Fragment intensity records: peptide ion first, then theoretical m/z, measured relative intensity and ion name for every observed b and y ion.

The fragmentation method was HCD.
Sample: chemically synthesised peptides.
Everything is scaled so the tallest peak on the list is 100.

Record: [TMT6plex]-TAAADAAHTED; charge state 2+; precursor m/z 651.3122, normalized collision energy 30
- 331.218=3 b1
- 364.135=6 y3
- 402.255=3 b2
- 469.748=64 b8^2
- 501.194=23 y4
- 520.272=65 b9^2
- 544.329=3 b4
- 572.231=3 y5
- 584.793=32 b10^2
- 643.268=8 y6
- 659.356=37 b5
- 730.393=33 b6
- 801.430=100 b7
- 938.489=7 b8

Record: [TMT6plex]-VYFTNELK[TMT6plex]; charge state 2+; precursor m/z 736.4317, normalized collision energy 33
- 329.239=100 b1
- 376.276=76 y1
- 489.360=47 y2
- 492.302=55 b2
- 618.402=16 y3
- 639.370=28 b3
- 732.445=25 y4
- 740.418=17 b4
- 833.493=41 y5
- 854.461=15 b5
- 980.561=32 y6
- 983.504=28 b6
- 1096.588=16 b7
- 1143.625=56 y7

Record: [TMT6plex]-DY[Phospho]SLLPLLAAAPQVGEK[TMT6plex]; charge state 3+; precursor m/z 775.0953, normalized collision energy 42
- 345.197=4 b1
- 376.276=22 y1
- 443.763=4 y6^2
- 505.318=7 y2
- 562.340=41 y3
- 588.227=3 b2
- 661.408=28 y4
- 675.259=13 b3
- 788.343=50 b4
- 789.467=3 y5
- 886.520=38 y6
- 901.427=100 b5
- 957.557=4 y7
- 998.480=2 b6
- 1028.594=3 y8
- 1099.631=2 y9
- 1111.564=10 b7
- 1224.648=1 b8
- 1295.685=1 b9

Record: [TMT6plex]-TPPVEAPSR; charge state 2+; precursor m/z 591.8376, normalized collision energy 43
- 175.119=56 y1
- 331.218=87 b1
- 359.204=25 y3
- 378.206=6 y7^2
- 426.732=15 y8^2
- 428.271=7 b2
- 430.241=100 y4
- 559.283=25 y5
- 624.392=19 b4
- 658.352=14 y6
- 753.434=27 b5
- 755.405=41 y7
- 824.472=6 b6
- 852.457=89 y8

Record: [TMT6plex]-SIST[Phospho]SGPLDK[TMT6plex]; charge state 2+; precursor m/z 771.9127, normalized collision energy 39
- 317.202=49 b1
- 376.276=100 y1
- 430.286=29 b2
- 491.303=13 y2
- 517.318=11 b3
- 604.387=3 y3
- 701.440=27 y4
- 758.461=14 y5
- 845.493=12 y6

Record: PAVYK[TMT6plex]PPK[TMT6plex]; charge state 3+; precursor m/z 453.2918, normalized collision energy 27
- 169.097=43 b2
- 237.168=4 y2^2
- 268.166=18 b3
- 285.694=24 y3^2
- 376.276=47 y1
- 394.747=90 b5^2
- 431.229=10 b4
- 443.273=17 b6^2
- 464.323=37 y4^2
- 473.328=29 y2
- 545.855=63 y5^2
- 570.381=100 y3
- 595.389=59 y6^2
- 630.908=39 y7^2

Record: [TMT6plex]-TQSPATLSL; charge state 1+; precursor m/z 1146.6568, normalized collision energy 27
- 331.218=11 b1
- 433.266=2 y4
- 459.276=35 b2
- 546.308=90 b3
- 601.356=18 y6
- 688.388=7 y7
- 714.398=36 b5
- 815.446=54 b6
- 816.446=5 y8
- 928.530=100 b7
- 1015.562=48 b8

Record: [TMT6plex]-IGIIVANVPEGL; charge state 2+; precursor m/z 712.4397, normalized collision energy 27
- 318.166=2 y3
- 415.219=100 y4
- 513.360=2 b3
- 514.287=3 y5
- 626.444=7 b4
- 725.512=9 b5
- 796.549=8 b6
- 910.592=24 b7
- 1009.661=60 b8

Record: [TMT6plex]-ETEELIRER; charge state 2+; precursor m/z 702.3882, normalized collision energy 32
- 175.119=100 y1
- 304.162=23 y2
- 359.213=38 b1
- 460.260=17 b2
- 523.285=21 y8^2
- 550.811=25 b7^2
- 573.347=6 y4
- 589.303=31 b3
- 615.332=81 b8^2
- 686.431=28 y5
- 718.346=56 b4
- 815.473=16 y6
- 831.430=50 b5
- 944.514=36 y7
- 1045.564=40 y8
- 1100.615=19 b7
- 1229.657=99 b8

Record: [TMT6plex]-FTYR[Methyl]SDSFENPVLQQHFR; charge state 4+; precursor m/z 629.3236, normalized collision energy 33
- 175.119=3 y1
- 230.127=2 y3^2
- 322.187=3 y2
- 414.727=3 y6^2
- 459.246=6 y3
- 507.266=5 b6^2
- 512.788=7 y8^2
- 550.782=7 b7^2
- 587.305=9 y4
- 624.317=16 b8^2
- 688.838=33 b9^2
- 715.363=20 y5
- 745.859=100 b10^2
- 794.386=3 b11^2
- 828.448=38 y6
- 843.920=9 b12^2
- 927.516=3 y7
- 1024.569=3 y8